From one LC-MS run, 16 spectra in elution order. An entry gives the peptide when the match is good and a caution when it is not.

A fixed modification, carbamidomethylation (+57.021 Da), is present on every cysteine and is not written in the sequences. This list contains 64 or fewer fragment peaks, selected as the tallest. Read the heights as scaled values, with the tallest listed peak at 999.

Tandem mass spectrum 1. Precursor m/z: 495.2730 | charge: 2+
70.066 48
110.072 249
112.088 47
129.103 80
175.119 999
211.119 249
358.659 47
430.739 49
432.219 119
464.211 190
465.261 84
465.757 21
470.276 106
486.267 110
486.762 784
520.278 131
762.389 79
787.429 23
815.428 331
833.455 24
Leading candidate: ARLEHAHR, probability 0.85
Molecular formula: C41H68N18O11; Theoretical neutral mass: 988.5315 Da; Error: -0.0 ppm; Share of listed intensity explained: 82%
Peak labels: {"Imm-H": 110.07, "Imm-R-NH3": 112.09, "y1": 175.12, "b2-NH3": 211.12, "b4": 470.28, "prec-H2O 2+": 486.27, "prec-NH3 2+": 486.76, "y4": 520.28, "y6": 762.39, "a7": 787.43, "b7": 815.43}

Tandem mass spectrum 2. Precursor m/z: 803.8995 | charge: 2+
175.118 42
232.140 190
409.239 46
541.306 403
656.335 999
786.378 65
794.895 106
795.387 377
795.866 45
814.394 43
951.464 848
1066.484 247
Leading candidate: GRLVDDHPEVQEGR, probability 0.90
Molecular formula: C66H107N23O24; Theoretical neutral mass: 1605.7859 Da; Error: -0.9 ppm; Share of listed intensity explained: 95%
Peak labels: {"y1": 175.12, "y2": 232.14, "b5": 541.31, "b6": 656.34, "prec-H2O 2+": 794.90, "prec-NH3 2+": 795.39, "y7": 814.39, "y8": 951.46, "y9": 1066.48}

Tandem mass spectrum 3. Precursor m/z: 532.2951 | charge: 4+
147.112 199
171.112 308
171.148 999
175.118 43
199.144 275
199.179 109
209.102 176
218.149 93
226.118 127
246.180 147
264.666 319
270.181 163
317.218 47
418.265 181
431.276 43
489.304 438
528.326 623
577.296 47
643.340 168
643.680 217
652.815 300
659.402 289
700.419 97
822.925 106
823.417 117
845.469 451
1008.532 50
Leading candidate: VVAVLHDKQQYGEGIATAVK, probability 0.99
Molecular formula: C95H156N26O29; Theoretical neutral mass: 2125.1532 Da; Error: -0.9 ppm; Share of listed intensity explained: 66%
Peak labels: {"y1": 147.11, "int VA": 171.11, "a2": 171.15, "b2": 199.14, "y2": 246.18, "b3": 270.18, "y3": 317.22, "y4": 418.27, "y5": 489.30, "y18 3+": 643.34, "y18 3+ 13C": 643.68, "y7": 659.40, "y15 2+": 822.93, "y9": 845.47, "y10": 1008.53}

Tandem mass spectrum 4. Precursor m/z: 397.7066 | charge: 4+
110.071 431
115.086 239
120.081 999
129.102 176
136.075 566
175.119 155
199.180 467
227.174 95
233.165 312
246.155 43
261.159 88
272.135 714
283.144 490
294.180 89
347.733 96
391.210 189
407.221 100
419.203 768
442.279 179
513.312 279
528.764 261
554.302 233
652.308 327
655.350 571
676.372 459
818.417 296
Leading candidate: RDFLDAGHYAPVAR, probability 0.99
Molecular formula: C71H106N22O20; Theoretical neutral mass: 1586.7954 Da; Error: +1.2 ppm; Share of listed intensity explained: 64%
Peak labels: {"Imm-H": 110.07, "Imm-F": 120.08, "Imm-Y": 136.08, "y1": 175.12, "int FL-CO": 233.17, "y2": 246.16, "int FL": 261.16, "b2": 272.14, "a3": 391.21, "y7 2+": 407.22, "b3": 419.20, "y4": 442.28, "y5": 513.31, "y10 2+": 528.76, "y6": 676.37}

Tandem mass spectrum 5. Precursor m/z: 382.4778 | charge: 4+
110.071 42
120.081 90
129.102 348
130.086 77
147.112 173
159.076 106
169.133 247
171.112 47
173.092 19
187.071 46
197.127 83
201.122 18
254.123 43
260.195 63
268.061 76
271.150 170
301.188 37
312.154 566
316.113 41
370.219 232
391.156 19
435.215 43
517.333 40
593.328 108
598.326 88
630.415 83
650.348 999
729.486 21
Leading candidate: NRVLDAEVLELKK, probability 0.99
Molecular formula: C67H119N19O21; Theoretical neutral mass: 1525.8828 Da; Error: -0.5 ppm; Share of listed intensity explained: 34%
Peak labels: {"y1-H2O": 129.10, "y1-NH3": 130.09, "y1": 147.11, "b2-NH3": 254.12, "b2": 271.15, "int DAE": 316.11, "b3": 370.22, "y4": 517.33, "b5": 598.33, "y5": 630.42, "y6": 729.49}

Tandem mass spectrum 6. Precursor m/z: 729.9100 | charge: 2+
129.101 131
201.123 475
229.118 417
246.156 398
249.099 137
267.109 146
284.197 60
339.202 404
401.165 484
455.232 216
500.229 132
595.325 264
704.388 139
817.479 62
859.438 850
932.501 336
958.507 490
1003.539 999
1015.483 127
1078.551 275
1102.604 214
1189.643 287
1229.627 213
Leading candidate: LGVSVADLTAEQKK, probability 0.90
Molecular formula: C63H111N17O22; Theoretical neutral mass: 1457.8090 Da; Error: -2.4 ppm; Share of listed intensity explained: 39%
Peak labels: {"y1-H2O": 129.10, "b4-H2O": 339.20, "y11 2+": 595.33, "y6": 704.39, "y7": 817.48, "y8": 932.50, "y9": 1003.54, "y10": 1102.60, "y11": 1189.64}
Apparently also in the isolation window: VEGDVVGAYLHGNK (2+), giving b2 229.12, b4 401.17, y4 455.23, y8 859.44, y9 958.51, y12 1229.63

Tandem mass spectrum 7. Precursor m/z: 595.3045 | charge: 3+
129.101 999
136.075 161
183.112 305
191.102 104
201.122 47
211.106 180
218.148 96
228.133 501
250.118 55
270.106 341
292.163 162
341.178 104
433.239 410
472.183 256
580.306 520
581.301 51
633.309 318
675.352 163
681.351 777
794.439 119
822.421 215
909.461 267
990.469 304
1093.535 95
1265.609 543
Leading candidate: LNYKPCVDITFGSAAK, probability 0.99
Molecular formula: C80H126N20O24S; Theoretical neutral mass: 1782.8975 Da; Error: -3.2 ppm; Share of listed intensity explained: 81%
Peak labels: {"y1-H2O": 129.10, "Imm-Y": 136.08, "y2-NH3": 201.12, "b2-NH3": 211.11, "y2": 218.15, "b2": 228.13, "int YK": 292.16, "y7 2+": 341.18, "y5": 433.24, "int PCVD": 472.18, "y6": 580.31, "y12 2+": 633.31, "y7": 681.35, "y8": 794.44, "y9": 909.46, "b8": 990.47, "y12": 1265.61}

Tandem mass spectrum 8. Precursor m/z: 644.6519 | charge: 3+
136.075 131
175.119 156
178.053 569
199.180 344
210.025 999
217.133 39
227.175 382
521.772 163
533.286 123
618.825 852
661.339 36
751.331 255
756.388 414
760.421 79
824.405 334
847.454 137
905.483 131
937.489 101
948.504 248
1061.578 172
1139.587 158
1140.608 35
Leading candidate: IGHGEEQPFIYQVQMR, probability 0.45; alternatively IGHGEEQPFLYQVQMR, probability 0.45
Peak labels for the leading candidate: {"Imm-Y": 136.08, "y1": 175.12, "y4": 533.29, "y5": 661.34, "b7": 751.33, "y6": 824.41, "y7": 937.49}

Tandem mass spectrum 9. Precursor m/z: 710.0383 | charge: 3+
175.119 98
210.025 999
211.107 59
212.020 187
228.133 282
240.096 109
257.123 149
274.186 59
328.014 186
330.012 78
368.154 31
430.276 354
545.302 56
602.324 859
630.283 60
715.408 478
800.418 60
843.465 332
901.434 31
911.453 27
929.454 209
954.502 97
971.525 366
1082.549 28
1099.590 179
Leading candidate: VQGAETTLEVQQQLGDGVVR as its M+1 isotope, probability 0.90
Molecular formula: C89H151N27O33; Theoretical neutral mass: 2126.0968 Da; Share of listed intensity explained: 68%
Peak labels: {"y1": 175.12, "b2-NH3": 211.11, "b2": 228.13, "int QQ": 257.12, "y2": 274.19, "y4": 430.28, "y5": 545.30, "y6": 602.32, "y7": 715.41, "b8": 800.42, "y8": 843.47, "b9": 929.45, "y9-NH3": 954.50, "y9": 971.53, "y10-NH3": 1082.55, "y10": 1099.59}

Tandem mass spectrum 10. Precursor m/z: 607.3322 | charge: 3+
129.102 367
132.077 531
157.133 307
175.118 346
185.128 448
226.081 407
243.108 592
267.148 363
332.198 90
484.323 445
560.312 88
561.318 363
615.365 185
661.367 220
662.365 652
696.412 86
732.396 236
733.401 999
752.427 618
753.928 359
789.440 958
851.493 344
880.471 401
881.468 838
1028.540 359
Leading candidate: NQADLDALKVHMPVIR, probability 0.50; alternatively NQADIDALKVHMPVIR, probability 0.50
Peak labels for the leading candidate: {"int AL-CO": 157.13, "y1": 175.12, "int AL": 185.13, "b2-NH3": 226.08, "b2": 243.11, "y4": 484.32, "y5": 615.37, "y12 2+": 696.41, "y6": 752.43, "y13 2+": 753.93, "y14 2+": 789.44, "y7": 851.49}

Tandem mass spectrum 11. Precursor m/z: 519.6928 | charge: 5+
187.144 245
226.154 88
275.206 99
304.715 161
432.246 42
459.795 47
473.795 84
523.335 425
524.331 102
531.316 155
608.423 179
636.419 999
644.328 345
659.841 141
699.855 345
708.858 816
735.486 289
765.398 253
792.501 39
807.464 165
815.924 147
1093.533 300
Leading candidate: LGRPVLVGTATIETSEHMSNLLKK, probability 0.90
Molecular formula: C113H196N32O35S; Theoretical neutral mass: 2593.4262 Da; Error: +0.6 ppm; Share of listed intensity explained: 74%
Peak labels: {"y2": 275.21, "b10-H2O 2+": 473.80, "b5": 523.34, "a6": 608.42, "b6": 636.42, "y11 2+": 644.33, "y12-H2O 2+": 699.86, "y12 2+": 708.86, "b7": 735.49, "y13 2+": 765.40, "b8": 792.50, "y14 2+": 815.92}

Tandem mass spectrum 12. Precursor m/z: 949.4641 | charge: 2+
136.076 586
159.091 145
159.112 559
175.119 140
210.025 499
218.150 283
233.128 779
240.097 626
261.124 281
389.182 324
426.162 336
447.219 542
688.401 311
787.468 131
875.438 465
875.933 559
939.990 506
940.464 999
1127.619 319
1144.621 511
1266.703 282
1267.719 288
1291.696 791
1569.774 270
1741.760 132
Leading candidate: EQADYFEEVVKIGGDAK, probability 0.90
Molecular formula: C84H128N20O30; Theoretical neutral mass: 1896.9105 Da; Error: +1.6 ppm; Share of listed intensity explained: 56%
Peak labels: {"Imm-Y": 136.08, "y2": 218.15, "b2-H2O": 240.10, "b4-H2O": 426.16, "y5": 447.22, "y7": 688.40, "y8": 787.47, "y16-H2O 2+": 875.93, "prec-H2O 2+": 940.46, "y11": 1144.62, "y12": 1291.70, "y14": 1569.77}

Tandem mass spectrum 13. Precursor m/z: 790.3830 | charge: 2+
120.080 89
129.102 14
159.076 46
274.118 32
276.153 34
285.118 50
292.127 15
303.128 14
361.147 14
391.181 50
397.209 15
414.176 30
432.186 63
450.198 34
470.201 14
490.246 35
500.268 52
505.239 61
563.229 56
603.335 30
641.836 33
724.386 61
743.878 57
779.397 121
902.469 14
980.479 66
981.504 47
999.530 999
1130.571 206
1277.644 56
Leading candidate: ASGSFMPLGEIVDEK, probability 0.99
Molecular formula: C69H110N16O24S; Theoretical neutral mass: 1578.7600 Da; Error: -5.4 ppm; Share of listed intensity explained: 79%
Peak labels: {"Imm-F": 120.08, "y1-H2O": 129.10, "b2": 159.08, "int GSF-H2O": 274.12, "y2": 276.15, "b4-H2O": 285.12, "int GSF": 292.13, "b4": 303.13, "y3": 391.18, "int PLGE": 397.21, "b5-H2O": 432.19, "b5": 450.20, "y4": 490.25, "y9 2+": 500.27, "b6-H2O": 563.23, "y5": 603.34, "y8": 902.47, "y9": 999.53, "y10": 1130.57, "y11": 1277.64}

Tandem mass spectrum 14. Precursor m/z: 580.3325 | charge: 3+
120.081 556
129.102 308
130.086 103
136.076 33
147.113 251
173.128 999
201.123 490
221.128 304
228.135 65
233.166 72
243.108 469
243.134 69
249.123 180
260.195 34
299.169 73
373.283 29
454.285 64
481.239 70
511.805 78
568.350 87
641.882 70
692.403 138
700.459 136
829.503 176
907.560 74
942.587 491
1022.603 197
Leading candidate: GGQLTFLDGGHLAVLLK, probability 0.99
Molecular formula: C80H131N21O22; Theoretical neutral mass: 1737.9778 Da; Error: -1.2 ppm; Share of listed intensity explained: 45%
Peak labels: {"Imm-F": 120.08, "y1-H2O": 129.10, "y1-NH3": 130.09, "y1": 147.11, "b3": 243.11, "y2": 260.20, "int GQL": 299.17, "y3": 373.28, "y9 2+": 454.29, "y10 2+": 511.81, "y11 2+": 568.35, "y12 2+": 641.88, "y13 2+": 692.40, "y9": 907.56, "y10": 1022.60}

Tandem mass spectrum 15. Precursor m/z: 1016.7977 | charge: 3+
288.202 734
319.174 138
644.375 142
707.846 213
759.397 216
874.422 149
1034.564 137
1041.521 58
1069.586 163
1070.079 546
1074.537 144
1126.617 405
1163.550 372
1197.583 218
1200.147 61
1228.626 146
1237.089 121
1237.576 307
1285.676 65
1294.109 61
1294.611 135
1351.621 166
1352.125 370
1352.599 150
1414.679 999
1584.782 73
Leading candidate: AAGFDNFNMDLMHGLPDQSLDDALGDLR, probability 0.90
Molecular formula: C130H198N36O45S2; Theoretical neutral mass: 3047.3753 Da; Error: -1.3 ppm; Share of listed intensity explained: 62%
Peak labels: {"y2": 288.20, "y6": 644.38, "y13 2+": 707.85, "y7": 759.40, "y8": 874.42, "y10": 1074.54, "y21 2+": 1163.55, "y22 2+": 1237.09, "y23 2+": 1294.11, "y23 2+ 13C": 1294.61, "y24 2+": 1351.62, "y24 2+ 13C": 1352.13, "y13": 1414.68, "y15": 1584.78}

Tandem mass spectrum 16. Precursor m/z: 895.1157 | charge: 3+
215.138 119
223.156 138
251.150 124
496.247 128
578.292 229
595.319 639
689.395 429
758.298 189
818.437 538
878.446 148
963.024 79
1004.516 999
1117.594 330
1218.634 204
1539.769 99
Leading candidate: NPNGLVPMLEDGDLTLWESNTIVR, probability 0.90
Molecular formula: C117H187N31O39S; Theoretical neutral mass: 2682.3323 Da; Error: -2.6 ppm; Share of listed intensity explained: 82%
Peak labels: {"int LT": 215.14, "b5": 496.25, "b6-NH3": 578.29, "b6": 595.32, "y6": 689.40, "y7": 818.44, "y8": 1004.52, "y9": 1117.59, "y10": 1218.63}

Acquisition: Sample origin: Pseudomonas putida KT2440. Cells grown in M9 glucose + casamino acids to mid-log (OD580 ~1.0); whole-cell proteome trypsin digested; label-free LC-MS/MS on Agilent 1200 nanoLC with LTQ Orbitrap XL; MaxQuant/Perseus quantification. Sample conditions: strain: PaW85 (KT2440 isogenic); material: whole cells; genotype: wild type; medium: M9 glucose + casamino acids; time: mid-log phase. The proteins were cleaved with trypsin. The instrument in this experiment was LTQ Orbitrap XL.